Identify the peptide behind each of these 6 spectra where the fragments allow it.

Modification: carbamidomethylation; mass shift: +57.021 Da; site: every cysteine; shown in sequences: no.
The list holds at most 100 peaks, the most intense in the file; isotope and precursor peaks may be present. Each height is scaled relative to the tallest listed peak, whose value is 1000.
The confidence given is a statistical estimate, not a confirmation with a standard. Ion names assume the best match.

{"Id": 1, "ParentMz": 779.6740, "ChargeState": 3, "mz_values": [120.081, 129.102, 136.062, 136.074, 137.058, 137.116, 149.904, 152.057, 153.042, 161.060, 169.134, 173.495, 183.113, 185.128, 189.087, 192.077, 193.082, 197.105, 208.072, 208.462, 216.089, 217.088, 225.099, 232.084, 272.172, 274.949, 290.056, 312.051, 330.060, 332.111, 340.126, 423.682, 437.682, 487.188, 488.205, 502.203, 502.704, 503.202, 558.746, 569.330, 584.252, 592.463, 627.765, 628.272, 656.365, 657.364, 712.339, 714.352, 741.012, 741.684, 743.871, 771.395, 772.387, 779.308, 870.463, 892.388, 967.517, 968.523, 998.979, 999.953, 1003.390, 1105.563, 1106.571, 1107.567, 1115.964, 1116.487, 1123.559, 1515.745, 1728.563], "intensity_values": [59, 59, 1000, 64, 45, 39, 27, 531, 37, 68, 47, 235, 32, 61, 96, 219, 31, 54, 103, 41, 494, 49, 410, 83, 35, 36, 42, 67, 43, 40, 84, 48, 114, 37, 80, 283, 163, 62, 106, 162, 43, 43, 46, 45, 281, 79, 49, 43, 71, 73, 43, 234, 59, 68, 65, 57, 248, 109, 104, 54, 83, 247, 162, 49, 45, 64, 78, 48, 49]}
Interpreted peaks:
- 185.13: y1 +R[Label:13C(6)15N(4)]
- 569.33: y5
- 656.37: y6 +S
- 771.40: y7 +D
- 870.46: y8 +V
- 967.52: y9 +P
- 225.10: b2 +SH
- 340.13: b3 +D
- 437.68: b7^2
- 1003.39: b8 +E
- 502.20: b8^2
- 1116.49: b9 +L
- 558.75: b9^2
- 1123.56: y11-H3PO4
- 197.11: a2
- 120.08: immonium F
- 136.07: immonium Y
- 502.70: b8^2+i
- 503.20: b8^2+2i
- 657.36: y6+i
- 772.39: y7+i
- 968.52: y9+i
Best match: SHDFYSHELSS[Phospho]PVDSPSSLR[Label:13C(6)15N(4)]
Assignment confidence: very likely, 85%
Not ruled out: SHDFYSHELS[Phospho]SPVDSPSSLR[Label:13C(6)15N(4)] - long shot, 15%
Precursor mass error: +0.7 ppm
Intensity explained: 37%
Source protein: Mitogen-activated protein kinase kinase kinase 1 (MAP3K1, Q13233)
Protein positions: 497-516

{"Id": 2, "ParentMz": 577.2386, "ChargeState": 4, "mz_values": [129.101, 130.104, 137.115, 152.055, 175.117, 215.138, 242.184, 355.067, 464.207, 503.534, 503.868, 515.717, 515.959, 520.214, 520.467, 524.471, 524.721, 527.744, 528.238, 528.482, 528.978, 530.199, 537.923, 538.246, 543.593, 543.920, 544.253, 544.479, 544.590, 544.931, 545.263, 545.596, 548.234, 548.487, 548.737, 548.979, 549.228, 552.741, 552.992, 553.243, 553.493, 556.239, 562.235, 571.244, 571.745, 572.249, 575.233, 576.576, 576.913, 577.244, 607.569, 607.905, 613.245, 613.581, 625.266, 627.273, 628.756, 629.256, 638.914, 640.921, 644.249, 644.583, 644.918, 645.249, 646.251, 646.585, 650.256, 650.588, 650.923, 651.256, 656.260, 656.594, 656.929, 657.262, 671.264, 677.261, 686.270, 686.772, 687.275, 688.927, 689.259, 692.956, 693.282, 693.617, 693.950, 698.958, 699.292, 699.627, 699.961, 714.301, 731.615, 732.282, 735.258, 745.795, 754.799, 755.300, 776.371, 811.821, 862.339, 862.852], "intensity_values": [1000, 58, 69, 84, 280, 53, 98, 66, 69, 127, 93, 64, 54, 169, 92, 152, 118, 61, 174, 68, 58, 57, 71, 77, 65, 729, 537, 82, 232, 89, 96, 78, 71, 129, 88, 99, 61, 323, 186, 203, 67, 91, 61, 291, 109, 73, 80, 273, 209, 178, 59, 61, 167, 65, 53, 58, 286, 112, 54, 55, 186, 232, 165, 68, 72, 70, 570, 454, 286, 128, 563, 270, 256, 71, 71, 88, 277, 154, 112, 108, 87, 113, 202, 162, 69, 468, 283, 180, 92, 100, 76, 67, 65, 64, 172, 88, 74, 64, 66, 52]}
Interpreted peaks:
- 175.12: y1 +R
- 464.21: y4 +SSD
- 627.27: y5 +Y
- 714.30: y6 +S
- 735.26: y12^2
- 688.93: y17^3
- 731.62: y18^3 +K
- 242.18: b2 +LK
- 571.24: y10-H3PO4^2
- 628.76: y11-H3PO4^2
- 686.27: y12-H3PO4^2
- 754.80: y13-H3PO4^2
- 811.82: y14-H3PO4^2
- 862.34: y15-H3PO4^2
- 552.74: precursor-H3PO4^4
- 552.99: precursor-H3PO4^4+i
- 553.24: precursor-H3PO4^4+2i
- 553.49: precursor-H3PO4^4+3i
- 571.75: y10-H3PO4^2+i
- 572.25: y10-H3PO4^2+2i
- 629.26: y11-H3PO4^2+i
- 686.77: y12-H3PO4^2+i
- 687.28: y12-H3PO4^2+2i
- 689.26: y17^3+i
- 755.30: y13-H3PO4^2+i
- 862.85: y15-H3PO4^2+i
Best match: LKENTNHDDS[Phospho]SRDSYSSDR
Assignment confidence: likely, 75%
Not ruled out: LKENTNHDDSS[Phospho]RDSYSSDR - long shot, 20%
Source protein: Chromodomain-helicase-DNA-binding protein 1 (CHD1, O14646)
Protein positions: 1530-1548

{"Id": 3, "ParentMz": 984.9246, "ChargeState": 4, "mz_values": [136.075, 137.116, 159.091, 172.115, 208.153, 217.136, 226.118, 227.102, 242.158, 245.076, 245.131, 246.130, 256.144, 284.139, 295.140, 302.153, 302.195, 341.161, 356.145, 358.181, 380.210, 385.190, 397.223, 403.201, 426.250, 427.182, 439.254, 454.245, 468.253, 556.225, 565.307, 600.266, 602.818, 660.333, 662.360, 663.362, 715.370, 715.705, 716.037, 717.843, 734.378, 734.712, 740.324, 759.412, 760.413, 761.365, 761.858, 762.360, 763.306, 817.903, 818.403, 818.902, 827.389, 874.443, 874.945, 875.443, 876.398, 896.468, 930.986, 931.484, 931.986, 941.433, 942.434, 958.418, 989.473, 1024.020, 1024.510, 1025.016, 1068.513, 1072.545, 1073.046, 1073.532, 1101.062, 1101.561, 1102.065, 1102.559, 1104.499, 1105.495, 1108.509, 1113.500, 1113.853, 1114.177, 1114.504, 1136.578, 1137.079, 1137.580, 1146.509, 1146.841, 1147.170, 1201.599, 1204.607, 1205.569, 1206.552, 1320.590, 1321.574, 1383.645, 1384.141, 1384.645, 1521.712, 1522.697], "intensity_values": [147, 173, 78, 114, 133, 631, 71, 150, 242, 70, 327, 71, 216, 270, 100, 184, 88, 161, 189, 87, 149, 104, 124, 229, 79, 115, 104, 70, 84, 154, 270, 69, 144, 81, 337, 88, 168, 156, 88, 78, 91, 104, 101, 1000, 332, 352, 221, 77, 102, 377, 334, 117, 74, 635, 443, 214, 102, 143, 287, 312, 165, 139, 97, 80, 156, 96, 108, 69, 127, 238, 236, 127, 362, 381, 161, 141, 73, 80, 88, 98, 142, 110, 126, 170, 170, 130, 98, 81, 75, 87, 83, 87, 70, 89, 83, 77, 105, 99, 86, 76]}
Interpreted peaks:
- 242.16: y2 +SK[Label:13C(6)15N(2)]
- 468.25: y4 +PE
- 565.31: y5 +P
- 662.36: y6 +P
- 759.41: y7 +P
- 380.21: y7^2
- 896.47: y8 +H
- 1068.51: y10 +GD
- 602.82: y11^2 +K[Label:13C(6)15N(2)]
- 660.33: y12^2 +D
- 717.84: y13^2 +D
- 1521.71: y14 +S
- 761.37: y14^2
- 817.90: y15^2 +L
- 874.44: y16^2 +L
- 930.99: y17^2 +I
- 1024.02: y18^2 +W
- 1072.55: y19^2 +P
- 715.37: y19^3
- 1101.06: y20^2 +G
- 734.38: y20^3
- 1136.58: y21^2 +A
- 245.13: b2 +ML
- 302.15: b3 +G
- 403.20: b4 +T
- 958.42: b9
- 137.12: y1-H2O
- 226.12: y4-NH3^2
- 284.14: b3-H2O
- 385.19: b4-H2O
- 740.32: b7-H2O
- 217.14: a2
- 227.10: int. PE
- 245.08: int. ED
- 341.16: int. GPW
- 356.15: int. PEE
- 397.22: int. PWI
- 427.18: int. PEEA
- 454.25: int. GPWI
- 556.23: int. PEEAE
- 159.09: immonium W
- 246.13: b2+i
- 663.36: y6+i
- 715.71: y19^3+i
- 716.04: y19^3+2i
- 734.71: y20^3+i
- 760.41: y7+i
- 761.86: y14^2+i
- 762.36: y14^2+2i
- 818.40: y15^2+i
- 818.90: y15^2+2i
- 874.95: y16^2+i
- 875.44: y16^2+2i
- 931.48: y17^2+i
- 931.99: y17^2+2i
- 1024.51: y18^2+i
- 1025.02: y18^2+2i
- 1073.05: y19^2+i
- 1073.53: y19^2+2i
- 1101.56: y20^2+i
- 1102.07: y20^2+2i
- 1102.56: y20^2+3i
- 1137.08: y21^2+i
- 1137.58: y21^2+2i
- 1522.70: y14+i
Best match: MLGTPEEAES[Phospho]S[Phospho]EDEAGPWILLSDDK[Label:13C(6)15N(2)]GDHPPPPESK[Label:13C(6)15N(2)]
Assignment confidence: very likely, 85%
Not ruled out: MLGT[Phospho]PEEAES[Phospho]SEDEAGPWILLSDDK[Label:13C(6)15N(2)]GDHPPPPESK[Label:13C(6)15N(2)] - long shot, 10%; MLGT[Phospho]PEEAESS[Phospho]EDEAGPWILLSDDK[Label:13C(6)15N(2)]GDHPPPPESK[Label:13C(6)15N(2)] - long shot, 5%
Precursor mass error: -0.4 ppm
Intensity explained: 79%
Source protein: Rab-interacting lysosomal protein (RILP, Q96NA2)
Protein positions: 305-339

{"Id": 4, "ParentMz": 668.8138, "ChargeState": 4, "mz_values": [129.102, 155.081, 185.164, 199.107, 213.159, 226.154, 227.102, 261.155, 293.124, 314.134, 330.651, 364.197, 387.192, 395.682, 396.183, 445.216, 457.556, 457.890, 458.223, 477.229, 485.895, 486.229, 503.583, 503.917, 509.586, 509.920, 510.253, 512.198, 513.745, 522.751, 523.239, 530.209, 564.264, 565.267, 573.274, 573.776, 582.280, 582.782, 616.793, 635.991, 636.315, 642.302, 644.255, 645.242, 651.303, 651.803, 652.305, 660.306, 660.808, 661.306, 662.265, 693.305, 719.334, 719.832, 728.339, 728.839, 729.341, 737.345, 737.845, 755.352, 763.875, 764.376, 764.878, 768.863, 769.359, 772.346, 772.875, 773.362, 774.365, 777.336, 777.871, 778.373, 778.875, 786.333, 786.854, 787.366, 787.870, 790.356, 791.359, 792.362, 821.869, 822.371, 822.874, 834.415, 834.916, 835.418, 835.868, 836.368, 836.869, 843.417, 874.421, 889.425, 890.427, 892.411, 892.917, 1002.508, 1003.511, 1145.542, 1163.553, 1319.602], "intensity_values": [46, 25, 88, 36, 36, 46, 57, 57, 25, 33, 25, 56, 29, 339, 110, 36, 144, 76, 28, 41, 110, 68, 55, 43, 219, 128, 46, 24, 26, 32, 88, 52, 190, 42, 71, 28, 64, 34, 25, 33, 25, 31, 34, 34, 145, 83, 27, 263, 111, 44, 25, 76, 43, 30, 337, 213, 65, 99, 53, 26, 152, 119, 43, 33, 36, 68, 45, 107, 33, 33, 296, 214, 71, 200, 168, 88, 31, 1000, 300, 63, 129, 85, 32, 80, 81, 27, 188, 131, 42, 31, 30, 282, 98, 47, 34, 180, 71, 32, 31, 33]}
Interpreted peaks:
- 261.16: y2 +NK
- 477.23: y4 +SE
- 564.26: y5 +S
- 693.31: y6 +E
- 790.36: y7 +P
- 395.68: y7^2
- 889.43: y8 +V
- 445.22: y8^2
- 1002.51: y9 +I
- 523.24: b4
- 330.65: b5^2 +H
- 387.19: b6^2 +L
- 874.42: b7 +T
- 786.33: b14^2
- 835.87: b15^2 +V
- 892.41: b16^2 +I
- 129.10: y1-H2O
- 772.35: y7-H2O
- 522.75: b9-H3PO4^2
- 1145.54: b10-H3PO4
- 573.27: b10-H3PO4^2
- 616.79: b11-H3PO4^2
- 1319.60: b12-H3PO4
- 737.35: b14-H3PO4^2
- 777.34: b14-H2O^2
- 843.42: b16-H3PO4^2
- 155.08: int. PG
- 185.16: int. VI-CO
- 199.11: int. PE-CO
- 213.16: int. VI
- 227.10: int. PE
- 314.13: int. PES
- 530.21: int. PESSE
- 644.26: int. PESSEN
- 396.18: y7^2+i
- 565.27: y5+i
- 573.78: b10-H3PO4^2+i
- 737.85: b14-H3PO4^2+i
- 791.36: y7+i
- 792.36: y7+2i
- 836.37: b15^2+i
- 836.87: b15^2+2i
- 890.43: y8+i
- 892.92: b16^2+i
- 1003.51: y9+i
Best match: HRNDHLTS[Phospho]TTSSPGVIVPESSENK
Assignment confidence: toss-up, 60%
Not ruled out: HRNDHLTSTTSS[Phospho]PGVIVPESSENK - long shot, 15%; HRNDHLTSTTS[Phospho]SPGVIVPESSENK - long shot, 15%
Source protein: Geminin (GMNN, O75496)
Protein positions: 53-76

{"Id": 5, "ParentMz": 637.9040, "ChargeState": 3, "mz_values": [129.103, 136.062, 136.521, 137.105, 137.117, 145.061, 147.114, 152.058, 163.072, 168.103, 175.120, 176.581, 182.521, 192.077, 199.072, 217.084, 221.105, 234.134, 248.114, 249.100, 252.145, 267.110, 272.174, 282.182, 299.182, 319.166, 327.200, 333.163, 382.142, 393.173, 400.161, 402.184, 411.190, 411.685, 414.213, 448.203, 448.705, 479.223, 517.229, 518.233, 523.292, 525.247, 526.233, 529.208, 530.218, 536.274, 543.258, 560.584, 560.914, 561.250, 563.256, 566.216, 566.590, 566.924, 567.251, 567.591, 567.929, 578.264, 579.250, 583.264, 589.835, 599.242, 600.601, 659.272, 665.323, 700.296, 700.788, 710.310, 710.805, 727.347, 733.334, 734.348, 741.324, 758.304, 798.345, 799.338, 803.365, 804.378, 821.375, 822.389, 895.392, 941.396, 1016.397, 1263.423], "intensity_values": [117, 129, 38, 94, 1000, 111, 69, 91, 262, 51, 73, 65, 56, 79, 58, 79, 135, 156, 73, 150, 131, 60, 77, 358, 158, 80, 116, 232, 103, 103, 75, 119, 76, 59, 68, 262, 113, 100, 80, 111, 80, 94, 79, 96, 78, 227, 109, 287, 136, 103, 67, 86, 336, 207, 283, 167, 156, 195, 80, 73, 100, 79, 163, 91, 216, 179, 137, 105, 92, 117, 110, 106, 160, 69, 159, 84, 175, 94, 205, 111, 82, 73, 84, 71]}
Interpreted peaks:
- 163.07: y2 +SG
- 299.18: y3 +K[Label:13C(6)15N(2)]
- 414.21: y4 +D
- 543.26: y5 +E
- 536.27: b4
- 665.32: b5 +E
- 333.16: b5^2
- 1016.40: b8 +SS[Phospho]P
- 145.06: y2-H2O
- 525.25: y5-H2O
- 526.23: y5-NH3
- 741.32: y7-H3PO4
- 798.35: y8-H3PO4
- 895.39: y9-H3PO4
- 448.20: y9-H3PO4^2
- 734.35: b6-H2O
- 821.38: b7-H3PO4
- 411.19: b7-H3PO4^2
- 700.79: b12-H3PO4^2
- 758.30: b13-H3PO4^2
- 382.14: int. DHE
- 400.16: int. FDH
- 529.21: int. FDHE
- 411.69: b7-H3PO4^2+i
- 448.71: y9-H3PO4^2+i
- 799.34: y8-H3PO4+i
- 822.39: b7-H3PO4+i
Best match: K[Label:13C(6)15N(2)]FDHESS[Phospho]PGT[Phospho]DEDK[Label:13C(6)15N(2)]SG
Assignment confidence: likely, 65%
Not ruled out: K[Label:13C(6)15N(2)]FDHES[Phospho]SPGT[Phospho]DEDK[Label:13C(6)15N(2)]SG - long shot, 35%
Source protein: Peptidyl-prolyl cis-trans isomerase G (PPIG, Q13427)
Protein positions: 739-754

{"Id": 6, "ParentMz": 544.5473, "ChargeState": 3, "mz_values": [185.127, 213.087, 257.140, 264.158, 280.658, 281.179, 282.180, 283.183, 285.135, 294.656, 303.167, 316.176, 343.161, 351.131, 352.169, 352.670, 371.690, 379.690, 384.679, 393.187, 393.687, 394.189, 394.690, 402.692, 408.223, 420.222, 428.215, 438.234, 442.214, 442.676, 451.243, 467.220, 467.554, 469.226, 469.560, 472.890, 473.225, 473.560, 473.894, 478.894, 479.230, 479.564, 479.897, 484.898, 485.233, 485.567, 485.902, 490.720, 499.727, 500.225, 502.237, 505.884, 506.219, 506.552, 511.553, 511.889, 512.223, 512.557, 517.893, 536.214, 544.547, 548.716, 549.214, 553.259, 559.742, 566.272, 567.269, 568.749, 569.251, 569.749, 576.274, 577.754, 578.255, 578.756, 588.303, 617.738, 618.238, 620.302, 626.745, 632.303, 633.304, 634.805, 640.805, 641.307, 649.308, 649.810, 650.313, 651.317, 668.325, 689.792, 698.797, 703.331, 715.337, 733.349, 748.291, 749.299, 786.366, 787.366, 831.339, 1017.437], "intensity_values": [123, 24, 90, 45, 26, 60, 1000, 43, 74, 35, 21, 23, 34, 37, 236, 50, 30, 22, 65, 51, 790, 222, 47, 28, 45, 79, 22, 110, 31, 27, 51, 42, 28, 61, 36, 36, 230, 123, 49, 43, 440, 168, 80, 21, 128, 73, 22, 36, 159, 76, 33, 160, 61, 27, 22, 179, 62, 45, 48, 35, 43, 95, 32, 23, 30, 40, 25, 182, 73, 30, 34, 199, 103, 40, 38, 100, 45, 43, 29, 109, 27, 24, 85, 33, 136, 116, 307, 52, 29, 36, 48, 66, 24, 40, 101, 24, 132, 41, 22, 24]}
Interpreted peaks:
- 185.13: y1 +R[Label:13C(6)15N(4)]
- 282.18: y2 +P
- 536.21: y4 +SS[Phospho]
- 748.29: y6 +PD
- 285.14: b2 +HF
- 451.24: b3 +R[Label:13C(6)15N(4)]
- 588.30: b4 +H
- 294.66: b4^2
- 703.33: b5 +D
- 352.17: b5^2
- 442.68: b6^2 +T[Phospho]
- 548.72: b8^2 +PD
- 438.23: y4-H3PO4
- 553.26: y5-H3PO4
- 650.31: y6-H3PO4
- 698.80: y11-H3PO4^2
- 343.16: b5-H2O^2
- 786.37: b6-H3PO4
- 393.69: b6-H3PO4^2
- 442.21: b7-H3PO4^2
- 499.73: b8-H3PO4^2
- 626.75: b10-H3PO4^2
- 257.14: a2
- 511.89: precursor-H3PO4^3
- 544.55: precursor^3
- 213.09: int. PD
- 566.27: int. FR[Label:13C(6)15N(4)]HD
- 283.18: y2+i
- 352.67: b5^2+i
- 394.19: b6-H3PO4^2+i
- 394.69: b6-H3PO4^2+2i
- 500.23: b8-H3PO4^2+i
- 512.22: precursor-H3PO4^3+i
- 512.56: precursor-H3PO4^3+2i
- 549.21: b8^2+i
- 567.27: int. FR[Label:13C(6)15N(4)]HD+i
- 651.32: y6-H3PO4+i
- 749.30: y6+i
- 787.37: b6-H3PO4+i
Best match: HFR[Label:13C(6)15N(4)]HDT[Phospho]PDSS[Phospho]PR[Label:13C(6)15N(4)]
Assignment confidence: very likely, 90%
Not ruled out: HFR[Label:13C(6)15N(4)]HDT[Phospho]PDS[Phospho]SPR[Label:13C(6)15N(4)] - long shot, 10%
Precursor mass error: +0.4 ppm
Intensity explained: 53%
Source protein: BUD13 homolog (BUD13, Q9BRD0)
Protein positions: 118-129

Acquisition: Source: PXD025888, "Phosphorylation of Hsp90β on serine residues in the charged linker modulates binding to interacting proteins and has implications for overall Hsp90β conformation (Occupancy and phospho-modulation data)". The biological material was derived from Homo sapiens. Instrument: Orbitrap Fusion.